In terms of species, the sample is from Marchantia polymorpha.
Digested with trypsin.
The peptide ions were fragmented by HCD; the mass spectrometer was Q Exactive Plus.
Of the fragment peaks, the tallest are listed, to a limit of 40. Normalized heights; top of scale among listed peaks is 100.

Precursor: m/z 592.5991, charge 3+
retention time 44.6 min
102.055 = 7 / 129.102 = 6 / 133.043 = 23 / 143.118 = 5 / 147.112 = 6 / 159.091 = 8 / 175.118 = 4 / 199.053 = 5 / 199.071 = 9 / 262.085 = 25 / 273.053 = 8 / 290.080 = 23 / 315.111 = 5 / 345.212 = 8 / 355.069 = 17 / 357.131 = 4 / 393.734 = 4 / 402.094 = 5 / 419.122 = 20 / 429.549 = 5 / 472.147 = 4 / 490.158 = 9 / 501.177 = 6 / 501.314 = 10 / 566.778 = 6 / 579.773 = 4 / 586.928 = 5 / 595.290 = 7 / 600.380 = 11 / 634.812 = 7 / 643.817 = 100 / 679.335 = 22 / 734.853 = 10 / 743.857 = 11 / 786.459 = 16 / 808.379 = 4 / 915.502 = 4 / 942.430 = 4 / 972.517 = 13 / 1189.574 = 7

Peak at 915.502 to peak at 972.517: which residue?
The separation is 57.015, consistent with glycine (G) at residue mass 57.021.

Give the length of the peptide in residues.
15 residues in total.

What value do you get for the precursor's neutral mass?
1774.775 Da, i.e. (m/z − 1.00728) × 3.

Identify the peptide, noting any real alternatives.
C[Carbamidomethyl]EEAPGC[Carbamidomethyl]GEWVRPTK (0.99)

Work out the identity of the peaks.
- 643.82: y11²⁺
- 262.09: a2
- 133.04: a1
- 290.08: b2
- 679.34: y12²⁺
- 419.12: b3
- 786.46: y6
- 972.52: y8
- 743.86: y13²⁺
- 600.38: y5
- 501.31: y4
- 734.85: y13-H2O²⁺
- 490.16: b4
- 159.09: immonium W
- 345.21: y3
- 595.29: y10²⁺
- 102.06: immonium E
- 634.81: y11-H2O²⁺
- 1189.57: y10
- 147.11: y1
- 129.10: y1-H2O
- 566.78: y9²⁺
- 501.18: int(PGC[Carbamidomethyl]GE)
- 586.93: precursor-NH3³⁺
- 315.11: int(PGC[Carbamidomethyl])
- 472.15: b4-H2O
- 393.73: y6²⁺
- 915.50: y7
- 808.38: y14²⁺

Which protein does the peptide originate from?
Calnexin (AXG93_1838s1180, A0A176WEY4), residues 320 to 334 (other genes whose proteins hold it: 1).

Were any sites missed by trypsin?
No.

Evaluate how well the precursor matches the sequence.
The deviation from the calculated m/z of 592.5995 is -0.7 ppm.

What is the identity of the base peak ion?
What appears at m/z 643.817 is y11²⁺, namely the last 11 residues (PGCGEWVRPTK), charge 2+.